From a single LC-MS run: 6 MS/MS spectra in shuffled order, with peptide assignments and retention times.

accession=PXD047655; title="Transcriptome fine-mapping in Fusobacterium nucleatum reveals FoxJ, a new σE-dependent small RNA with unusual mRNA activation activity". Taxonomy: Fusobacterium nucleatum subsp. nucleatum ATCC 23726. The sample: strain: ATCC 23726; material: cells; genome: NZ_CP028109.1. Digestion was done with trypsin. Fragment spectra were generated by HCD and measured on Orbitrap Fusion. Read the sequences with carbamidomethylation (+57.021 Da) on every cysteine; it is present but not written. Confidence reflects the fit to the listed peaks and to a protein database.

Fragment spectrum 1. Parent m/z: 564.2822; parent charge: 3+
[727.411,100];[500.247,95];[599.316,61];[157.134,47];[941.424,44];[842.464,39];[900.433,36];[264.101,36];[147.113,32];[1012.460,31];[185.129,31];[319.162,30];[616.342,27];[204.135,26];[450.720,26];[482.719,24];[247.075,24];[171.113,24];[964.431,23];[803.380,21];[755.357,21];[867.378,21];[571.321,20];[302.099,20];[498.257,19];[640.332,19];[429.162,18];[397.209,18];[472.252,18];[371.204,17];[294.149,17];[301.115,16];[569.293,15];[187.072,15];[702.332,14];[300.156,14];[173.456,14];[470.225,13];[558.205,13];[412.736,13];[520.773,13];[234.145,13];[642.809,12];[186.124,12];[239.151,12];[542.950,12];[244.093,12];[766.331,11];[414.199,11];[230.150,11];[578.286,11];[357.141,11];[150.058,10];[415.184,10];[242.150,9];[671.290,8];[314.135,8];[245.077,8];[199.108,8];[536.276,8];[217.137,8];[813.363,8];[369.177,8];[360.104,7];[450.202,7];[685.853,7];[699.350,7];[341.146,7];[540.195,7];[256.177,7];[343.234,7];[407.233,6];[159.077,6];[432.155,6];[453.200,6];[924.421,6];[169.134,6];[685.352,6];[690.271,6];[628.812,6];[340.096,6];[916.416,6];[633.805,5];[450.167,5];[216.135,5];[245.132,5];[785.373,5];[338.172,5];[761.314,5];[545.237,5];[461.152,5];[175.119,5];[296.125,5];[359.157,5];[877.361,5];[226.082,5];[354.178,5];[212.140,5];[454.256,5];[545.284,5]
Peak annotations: 147.11 [y1], 294.15 [y2], 407.23 [y3], 536.28 [y4], 766.33 [y6], 867.38 [y7], 964.43 [y8], 482.72 [y8^2+], 256.18 [b2], 371.20 [b3], 500.25 [b4], 599.32 [b5], 727.41 [b6], 412.74 [b7^2+], 520.77 [b9^2+], 578.29 [b10^2+], 642.81 [b11^2+], 699.35 [b12^2+], 230.15 [y2-CH4SO], 343.23 [y3-CH4SO], 702.33 [y6-CH4SO], 803.38 [y7-CH4SO], 900.43 [y8-CH4SO], 450.72 [y8-CH4SO^2+], 239.15 [b2-NH3], 354.18 [b3-NH3], 454.26 [b8-H2O^2+], 633.81 [b11-H2O^2+], 472.25 [a4], 571.32 [a5], 542.95 [precursor-CH4SO^3+], 296.13 [int PTD-H2O], 314.14 [int PTD], 360.10 [int DDE], 429.16 [int PTDD], 461.15 [int TDDE], 558.21 [int PTDDE], 671.29 [int PTDDEL]
Candidate: VRDEVKPTDDELM[Oxidation]K (99%)
Eluted at 38.4 min

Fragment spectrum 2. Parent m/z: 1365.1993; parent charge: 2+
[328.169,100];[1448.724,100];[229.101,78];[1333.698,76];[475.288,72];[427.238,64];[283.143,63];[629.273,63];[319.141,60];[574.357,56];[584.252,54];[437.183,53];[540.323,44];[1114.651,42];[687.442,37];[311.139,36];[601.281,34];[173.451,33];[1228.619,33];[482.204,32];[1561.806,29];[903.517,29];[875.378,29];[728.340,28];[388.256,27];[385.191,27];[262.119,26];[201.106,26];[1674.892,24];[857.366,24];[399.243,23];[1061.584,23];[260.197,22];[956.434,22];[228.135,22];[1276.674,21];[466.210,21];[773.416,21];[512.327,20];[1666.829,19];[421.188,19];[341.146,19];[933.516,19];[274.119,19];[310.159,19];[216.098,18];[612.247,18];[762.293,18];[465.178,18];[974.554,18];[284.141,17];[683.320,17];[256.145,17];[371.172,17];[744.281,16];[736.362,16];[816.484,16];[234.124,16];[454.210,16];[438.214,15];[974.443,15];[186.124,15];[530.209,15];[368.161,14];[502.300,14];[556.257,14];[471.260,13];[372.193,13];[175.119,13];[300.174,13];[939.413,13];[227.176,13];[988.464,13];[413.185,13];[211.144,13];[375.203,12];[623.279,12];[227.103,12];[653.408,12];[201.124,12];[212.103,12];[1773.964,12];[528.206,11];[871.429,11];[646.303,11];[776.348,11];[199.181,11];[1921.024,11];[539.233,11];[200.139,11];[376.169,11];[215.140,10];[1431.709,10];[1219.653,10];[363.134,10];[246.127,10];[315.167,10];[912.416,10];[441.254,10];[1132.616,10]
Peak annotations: 260.20 [y2], 388.26 [y4], 475.29 [y5], 574.36 [y6], 687.44 [y7], 816.48 [y8], 903.52 [y9], 974.55 [y10], 1061.58 [y11], 1132.62 [y12], 1219.65 [y13], 1276.67 [y14], 1333.70 [y15], 311.14 [b2], 368.16 [b3], 482.20 [b4], 629.27 [b5], 857.37 [b7], 956.43 [b8], 465.18 [b4-NH3], 612.25 [b5-NH3], 939.41 [b8-NH3], 283.14 [a2], 454.21 [a4], 601.28 [a5], 216.10 [int GSA], 315.17 [int VSGA], 319.14 [int FGN], 328.17 [int PMV], 376.17 [int FPM], 427.24 [int PMVV], 466.21 [int FGNF], 540.32 [int PMVVL], 653.41 [int PMVVLI]
Candidate: YFGNFPMVVLINGGSASASEIVSGALK selected as M+1 (90%)
Eluted at 131.5 min

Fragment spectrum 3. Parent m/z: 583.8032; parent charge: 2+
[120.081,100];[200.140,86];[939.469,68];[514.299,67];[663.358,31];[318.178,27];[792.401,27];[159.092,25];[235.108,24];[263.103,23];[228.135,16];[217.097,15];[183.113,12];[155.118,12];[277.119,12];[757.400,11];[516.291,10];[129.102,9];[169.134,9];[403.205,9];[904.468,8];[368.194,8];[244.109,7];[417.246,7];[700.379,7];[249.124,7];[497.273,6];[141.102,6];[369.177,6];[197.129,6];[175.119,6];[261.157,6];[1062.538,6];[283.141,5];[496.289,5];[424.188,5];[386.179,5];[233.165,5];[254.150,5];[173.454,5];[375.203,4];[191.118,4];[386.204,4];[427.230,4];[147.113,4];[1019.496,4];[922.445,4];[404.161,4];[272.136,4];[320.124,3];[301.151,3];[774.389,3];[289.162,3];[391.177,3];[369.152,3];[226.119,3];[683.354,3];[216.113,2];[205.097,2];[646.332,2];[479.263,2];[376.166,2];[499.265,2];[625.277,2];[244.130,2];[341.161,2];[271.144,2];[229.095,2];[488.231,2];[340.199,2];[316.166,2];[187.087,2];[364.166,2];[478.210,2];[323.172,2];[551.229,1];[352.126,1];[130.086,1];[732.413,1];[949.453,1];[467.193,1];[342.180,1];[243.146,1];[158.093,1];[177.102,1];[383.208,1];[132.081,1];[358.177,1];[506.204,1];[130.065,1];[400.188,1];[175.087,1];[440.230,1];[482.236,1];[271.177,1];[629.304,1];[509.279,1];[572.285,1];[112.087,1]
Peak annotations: 175.12 [y1], 289.16 [y2], 403.21 [y3], 516.29 [y4], 663.36 [y5], 792.40 [y6], 939.47 [y7], 228.14 [b2], 375.20 [b3], 158.09 [y1-NH3], 272.14 [y2-NH3], 386.18 [y3-NH3], 499.27 [y4-NH3], 646.33 [y5-NH3], 774.39 [y6-H2O], 922.45 [y7-NH3], 358.18 [b3-NH3], 200.14 [a2], 229.10 [int NN], 249.12 [int FE-CO], 277.12 [int FE], 342.18 [int INN], 424.19 [int FEF], 112.09 [Imm-R-NH3], 120.08 [Imm-F]
Candidate: NIFEFINNR (99%)
Likely also present: FDFGWPVGNK (2+, m/z 583.79): 147.11 [y1], 261.16 [y2], 263.10 [b2], 318.18 [y3], 417.25 [y4], 467.19 [b4], 514.30 [y5], 700.38 [y6], 757.40 [y7], 904.47 [y8], 1019.50 [y9]
Eluted at 101.1 min

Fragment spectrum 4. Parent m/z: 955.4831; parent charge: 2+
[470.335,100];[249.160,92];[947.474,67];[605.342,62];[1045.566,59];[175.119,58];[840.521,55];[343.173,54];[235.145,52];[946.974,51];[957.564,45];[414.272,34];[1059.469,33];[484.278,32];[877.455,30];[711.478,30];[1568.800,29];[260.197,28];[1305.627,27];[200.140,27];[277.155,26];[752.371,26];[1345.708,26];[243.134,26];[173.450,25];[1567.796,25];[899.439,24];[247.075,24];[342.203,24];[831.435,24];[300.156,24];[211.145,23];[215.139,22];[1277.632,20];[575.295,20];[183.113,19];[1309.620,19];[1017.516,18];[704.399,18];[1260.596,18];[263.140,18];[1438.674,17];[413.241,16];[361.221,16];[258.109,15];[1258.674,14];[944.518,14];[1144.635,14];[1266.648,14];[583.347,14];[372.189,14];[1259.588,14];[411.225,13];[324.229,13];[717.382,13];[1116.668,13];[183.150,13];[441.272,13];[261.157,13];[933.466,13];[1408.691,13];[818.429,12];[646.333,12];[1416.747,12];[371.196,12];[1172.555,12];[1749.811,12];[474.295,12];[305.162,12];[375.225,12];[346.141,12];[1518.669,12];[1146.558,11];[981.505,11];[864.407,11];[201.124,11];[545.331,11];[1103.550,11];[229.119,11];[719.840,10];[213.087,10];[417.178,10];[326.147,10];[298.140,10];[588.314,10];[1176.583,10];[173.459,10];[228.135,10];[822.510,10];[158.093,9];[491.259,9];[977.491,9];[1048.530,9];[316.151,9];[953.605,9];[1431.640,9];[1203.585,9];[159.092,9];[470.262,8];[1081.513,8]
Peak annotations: 175.12 [y1], 605.34 [y5], 1266.65 [y11], 1567.80 [y14], 343.17 [b3], 864.41 [b8], 977.49 [b9], 1048.53 [b10], 1176.58 [b11], 1305.63 [b12], 158.09 [y1-NH3], 305.16 [y2-NH3], 491.26 [y4-NH3], 588.31 [y5-NH3], 326.15 [b3-NH3], 1277.63 [a12], 946.97 [precursor-NH3^2+], 947.47 [precursor-NH3^2+ isotope], 1568.80 [y14 isotope]
Candidate: RADMGIGYLAQEPSVFR (99%)
Eluted at 93.3 min

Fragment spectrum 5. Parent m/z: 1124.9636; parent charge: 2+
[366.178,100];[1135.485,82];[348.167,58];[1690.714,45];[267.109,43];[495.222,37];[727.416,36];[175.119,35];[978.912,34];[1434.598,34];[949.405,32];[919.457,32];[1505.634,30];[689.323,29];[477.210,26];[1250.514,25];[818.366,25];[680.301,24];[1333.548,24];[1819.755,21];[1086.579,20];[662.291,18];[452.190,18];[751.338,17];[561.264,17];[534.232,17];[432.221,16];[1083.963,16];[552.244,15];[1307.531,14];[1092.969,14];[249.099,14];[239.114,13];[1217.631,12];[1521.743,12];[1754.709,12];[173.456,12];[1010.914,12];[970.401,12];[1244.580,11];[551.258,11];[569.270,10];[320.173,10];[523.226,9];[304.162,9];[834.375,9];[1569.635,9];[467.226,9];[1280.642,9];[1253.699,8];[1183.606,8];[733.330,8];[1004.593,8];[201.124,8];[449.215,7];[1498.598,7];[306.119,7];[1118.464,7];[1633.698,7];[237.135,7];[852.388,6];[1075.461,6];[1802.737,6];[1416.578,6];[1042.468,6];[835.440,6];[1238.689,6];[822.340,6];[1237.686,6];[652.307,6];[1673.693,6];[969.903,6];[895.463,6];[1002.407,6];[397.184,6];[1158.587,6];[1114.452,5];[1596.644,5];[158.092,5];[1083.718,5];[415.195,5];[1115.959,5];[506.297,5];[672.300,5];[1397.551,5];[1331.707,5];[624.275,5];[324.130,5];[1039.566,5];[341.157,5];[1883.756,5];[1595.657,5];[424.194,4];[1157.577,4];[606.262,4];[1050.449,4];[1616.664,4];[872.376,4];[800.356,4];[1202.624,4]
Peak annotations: 175.12 [y1], 304.16 [y2], 432.22 [y3], 561.26 [y4], 689.32 [y5], 818.37 [y6], 949.41 [y7], 1135.49 [y8], 1250.51 [y9], 1397.55 [y10], 1498.60 [y11], 1569.64 [y12], 1754.71 [y14], 1883.76 [y15], 1010.91 [y16^2+], 366.18 [b3], 495.22 [b4], 552.24 [b5], 680.30 [b6], 751.34 [b7], 852.39 [b8], 1114.45 [b10], 158.09 [y1-NH3], 415.20 [y3-NH3], 672.30 [y5-NH3], 800.36 [y6-H2O], 1118.46 [y8-NH3], 1333.55 [y10-CH4SO], 1434.60 [y11-CH4SO], 1505.63 [y12-CH4SO], 1633.70 [y13-CH4SO], 1690.71 [y14-CH4SO], 1819.76 [y15-CH4SO], 978.91 [y16-CH4SO^2+], 1002.41 [y16-NH3^2+], 348.17 [b3-H2O], 477.21 [b4-H2O], 534.23 [b5-H2O], 662.29 [b6-H2O], 733.33 [b7-H2O], 834.38 [b8-H2O], 1050.45 [b10-CH4SO], 201.12 [a2], 467.23 [a4], 652.31 [a6], 1092.97 [precursor-CH4SO^2+], 1115.96 [precursor-H2O^2+], 237.14 [int VH], 239.11 [int HE-CO], 249.10 [int HE-H2O], 267.11 [int HE], 306.12 [int HEG-H2O], 324.13 [int HEG], 452.19 [int HEGQ]
Candidate: EVHEGQATM[Oxidation]DWMEQEQER (99%)
Eluted at 62.1 min

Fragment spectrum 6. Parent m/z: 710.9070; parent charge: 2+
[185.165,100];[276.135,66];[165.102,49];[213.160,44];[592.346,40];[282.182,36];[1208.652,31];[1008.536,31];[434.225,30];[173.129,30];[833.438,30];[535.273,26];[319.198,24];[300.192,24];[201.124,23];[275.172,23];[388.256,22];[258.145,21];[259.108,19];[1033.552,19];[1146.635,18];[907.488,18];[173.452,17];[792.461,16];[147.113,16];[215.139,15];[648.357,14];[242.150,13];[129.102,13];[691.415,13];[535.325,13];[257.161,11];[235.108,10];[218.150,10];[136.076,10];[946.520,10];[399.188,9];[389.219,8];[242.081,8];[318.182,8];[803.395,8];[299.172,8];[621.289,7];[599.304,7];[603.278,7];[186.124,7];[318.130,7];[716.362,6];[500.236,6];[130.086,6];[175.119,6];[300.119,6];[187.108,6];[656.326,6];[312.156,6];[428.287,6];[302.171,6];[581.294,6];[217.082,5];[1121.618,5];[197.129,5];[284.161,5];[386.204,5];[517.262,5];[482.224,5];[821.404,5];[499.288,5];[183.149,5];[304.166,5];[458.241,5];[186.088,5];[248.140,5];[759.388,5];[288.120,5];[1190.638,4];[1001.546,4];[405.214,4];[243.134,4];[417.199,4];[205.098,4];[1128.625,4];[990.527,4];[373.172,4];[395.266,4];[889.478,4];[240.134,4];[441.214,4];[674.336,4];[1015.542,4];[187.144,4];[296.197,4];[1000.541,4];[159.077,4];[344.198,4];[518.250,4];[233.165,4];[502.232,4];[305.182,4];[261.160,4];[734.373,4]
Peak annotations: 147.11 [y1], 275.17 [y2], 388.26 [y3], 535.33 [y4], 592.35 [y5], 691.42 [y6], 792.46 [y7], 907.49 [y8], 1008.54 [y9], 1121.62 [y10], 1208.65 [y11], 213.16 [b2], 300.19 [b3], 1033.55 [b10], 1146.64 [b11], 129.10 [y1-H2O], 130.09 [y1-NH3], 257.16 [y2-H2O], 258.15 [y2-NH3], 889.48 [y8-H2O], 990.53 [y9-H2O], 1190.64 [y11-H2O], 282.18 [b3-H2O], 395.27 [b4-H2O], 1015.54 [b10-H2O], 1128.63 [b11-H2O], 185.17 [a2], 173.13 [int SL-CO], 187.11 [int VS], 187.14 [int LT-CO], 197.13 [int LT-H2O], 201.12 [int SL], 205.10 [int GF], 215.14 [int LT], 217.08 [int TD], 233.17 [int FI-CO], 242.15 [int IQ], 261.16 [int FI], 284.16 [int SLT-H2O], 300.12 [int TDT-H2O], 302.17 [int SLT], 304.17 [int VGF], 318.13 [int TDT], 318.18 [int GFI], 373.17 [int DTVG], 389.22 [int FIQ], 405.21 [int TVGF], 417.20 [int SLTD]
Candidate: IVSLTDTVGFIQK (99%)
Eluted at 95.2 min